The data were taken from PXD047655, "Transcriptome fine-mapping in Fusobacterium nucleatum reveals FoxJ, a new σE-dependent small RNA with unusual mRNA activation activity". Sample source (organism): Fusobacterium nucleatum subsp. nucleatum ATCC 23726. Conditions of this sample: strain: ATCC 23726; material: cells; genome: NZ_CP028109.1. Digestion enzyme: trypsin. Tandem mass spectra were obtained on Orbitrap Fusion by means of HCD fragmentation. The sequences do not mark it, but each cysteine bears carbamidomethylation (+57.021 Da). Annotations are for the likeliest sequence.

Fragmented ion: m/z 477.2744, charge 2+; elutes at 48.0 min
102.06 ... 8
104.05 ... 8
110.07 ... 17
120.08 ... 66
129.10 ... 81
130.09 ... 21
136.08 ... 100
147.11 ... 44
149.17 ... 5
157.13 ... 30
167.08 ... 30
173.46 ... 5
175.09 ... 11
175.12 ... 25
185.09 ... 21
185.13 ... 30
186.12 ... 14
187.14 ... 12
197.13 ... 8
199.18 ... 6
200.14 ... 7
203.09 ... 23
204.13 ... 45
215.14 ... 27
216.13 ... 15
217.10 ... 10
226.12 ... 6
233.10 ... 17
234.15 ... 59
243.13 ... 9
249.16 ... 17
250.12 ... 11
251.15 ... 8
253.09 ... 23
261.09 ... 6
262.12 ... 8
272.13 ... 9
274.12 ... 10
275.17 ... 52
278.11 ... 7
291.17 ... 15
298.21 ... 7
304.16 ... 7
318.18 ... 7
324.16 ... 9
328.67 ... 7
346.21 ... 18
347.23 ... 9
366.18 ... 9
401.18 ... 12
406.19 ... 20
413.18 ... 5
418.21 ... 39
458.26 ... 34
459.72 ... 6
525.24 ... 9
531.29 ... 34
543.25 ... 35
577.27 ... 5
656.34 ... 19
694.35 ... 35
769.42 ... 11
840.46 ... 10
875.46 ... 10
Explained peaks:
  129.10 y1-H2O
  204.13 y2
  147.11 y1
  543.25 y5
  185.13 b2
  157.13 a2
  130.09 y1-NH3
  406.19 y4
  656.34 y6
  110.07 imm H
  291.17 y3
  186.12 y2-H2O
  769.42 y7
  840.46 y8
  272.13 y5++
  366.18 internal LHD
  525.24 y5-H2O
  298.21 b3
  328.67 y6++
Possible sequences:
1) LALLHDSGK (0.99)
Mods: none | Matched intensity: 34% | Cleavages seen: 8 of 8 | Source protein: HD domain-containing protein (HMPREF0397_0541, D5RBF6) | Protein's organism: Fusobacterium nucleatum | Precursor neutral mass: 952.534 Da | Order taken from the database: none